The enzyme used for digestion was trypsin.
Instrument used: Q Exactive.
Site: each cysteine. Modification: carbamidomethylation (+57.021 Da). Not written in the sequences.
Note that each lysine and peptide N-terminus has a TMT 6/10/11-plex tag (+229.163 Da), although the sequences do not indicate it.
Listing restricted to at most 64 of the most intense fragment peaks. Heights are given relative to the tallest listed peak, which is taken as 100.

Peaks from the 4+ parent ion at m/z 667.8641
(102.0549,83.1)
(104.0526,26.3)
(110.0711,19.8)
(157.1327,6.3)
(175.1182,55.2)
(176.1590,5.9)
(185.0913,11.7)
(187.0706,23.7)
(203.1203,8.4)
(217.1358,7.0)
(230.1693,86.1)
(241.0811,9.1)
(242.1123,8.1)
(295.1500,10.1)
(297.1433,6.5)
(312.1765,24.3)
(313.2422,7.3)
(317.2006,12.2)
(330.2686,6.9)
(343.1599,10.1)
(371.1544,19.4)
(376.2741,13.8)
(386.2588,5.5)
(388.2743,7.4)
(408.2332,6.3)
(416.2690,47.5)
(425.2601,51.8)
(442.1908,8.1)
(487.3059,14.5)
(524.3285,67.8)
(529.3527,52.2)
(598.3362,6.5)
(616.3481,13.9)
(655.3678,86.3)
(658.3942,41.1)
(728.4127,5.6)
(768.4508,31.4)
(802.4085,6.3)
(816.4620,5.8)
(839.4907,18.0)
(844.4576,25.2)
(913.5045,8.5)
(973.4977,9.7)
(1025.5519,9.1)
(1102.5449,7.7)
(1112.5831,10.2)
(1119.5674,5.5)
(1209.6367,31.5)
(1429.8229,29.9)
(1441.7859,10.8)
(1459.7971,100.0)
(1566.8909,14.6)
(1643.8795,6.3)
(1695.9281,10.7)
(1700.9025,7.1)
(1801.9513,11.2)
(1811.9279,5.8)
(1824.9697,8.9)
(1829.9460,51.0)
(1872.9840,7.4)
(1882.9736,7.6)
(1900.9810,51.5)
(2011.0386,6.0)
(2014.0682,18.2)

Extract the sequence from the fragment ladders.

The neutral mass calculated from the precursor m/z 667.8641 and charge 4+ is 2667.427 Da.

Beginning at water plus a proton (19.018), read the y ions from the C-terminus:
y1 175.1182: +156.1004 = R
y2 312.1765: +137.0583 = H
y3 425.2601: +113.0836 = L/I
y4 524.3285: +99.0684 = V
y5 655.3678: +131.0393 = M
y6 768.4508: +113.0830 = L/I
y7 839.4907: +71.0399 = A
y ion 1025.5519: +186.0612 = a gap consistent with W, or A + D, or E + G
y ion 1112.5831: +87.0312 = S
y ion 1209.6367: +97.0536 = P
y ion 1566.8909: +357.2542 = K(+229.16)
y ion 1695.9281: +129.0372 = E
y ion 1824.9697: +129.0416 = E
y ion 2011.0386: +186.0689 = a gap consistent with W, or A + D, or E + G
Delta (MH+ - last y): 657.40 = a gap (residues unknown)

The b ions, taken from the N-terminus, build up from a proton (1.007):
b1 317.2006: +316.1933 = S with the terminal +229.16
b2 416.2690: +99.0684 = V
b3 529.3527: +113.0837 = L/I
b4 658.3942: +129.0415 = E
b ion 844.4576: +186.0634 = a gap consistent with W, or A + D, or E + G
b ion 973.4977: +129.0401 = E
b ion 1102.5449: +129.0472 = E
b ion 1459.7971: +357.2522 = K(+229.16)
b ion 1643.8795: +184.0824 = a gap consistent with P + S
b ion 1700.9025: +57.0230 = G
b ion 1829.9460: +129.0435 = E
b ion 1900.9810: +71.0350 = A
b ion 2014.0682: +113.0872 = L/I

Together the steps give SVLE(186.0634 Da)EEKPSGEALMVLHR, with each open stretch written as its mass. L is written for L/I.

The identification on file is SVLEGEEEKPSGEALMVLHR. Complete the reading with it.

- GE: calculated 186.064, observed 186.0634
Peptide mass: 2667.431 Da (calculated).

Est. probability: 0.99
Ions assigned: 175.1182 [y1+]; 312.1765 [y2+]; 425.2601 [y3+]; 524.3285 [y4+]; 655.3678 [y5+]; 768.4508 [y6+]; 839.4907 [y7+]; 1025.5519 [y9+]; 1112.5831 [y10+]; 1209.6367 [y11+]; 1566.8909 [y12+]; 1695.9281 [y13+]; 1824.9697 [y14+]; 2011.0386 [y16+]; 317.2006 [b1+]; 416.2690 [b2+]; 529.3527 [b3+]; 658.3942 [b4+]; 844.4576 [b6+]; 973.4977 [b7+]; 1102.5449 [b8+]; 1459.7971 [b9+]; 1643.8795 [b11+]; 1700.9025 [b12+]; 1829.9460 [b13+]; 1900.9810 [b14+]; 2014.0682 [b15+]; 295.1500 [y2-NH3+]; 408.2332 [y3-NH3+]; 1441.7859 [b9-H2O+]; 1811.9279 [b13-H2O+]; 1882.9736 [b14-H2O+]; 388.2743 [a2+]; 816.4620 [a6+]; 1801.9513 [a13+]; 1872.9840 [a14+]; 185.0913 [int PS]; 187.0706 [int EG]; 242.1123 [int PSG]; 371.1544 [int PSGE]; 442.1908 [int PSGEA]; 487.3059 [int EK]; 598.3362 [int EEK-H2O]; 616.3481 [int EEK]; 102.0549 [immonium E]; 104.0526 [immonium M]; 110.0711 [immonium H]; 230.1693 [tag ion]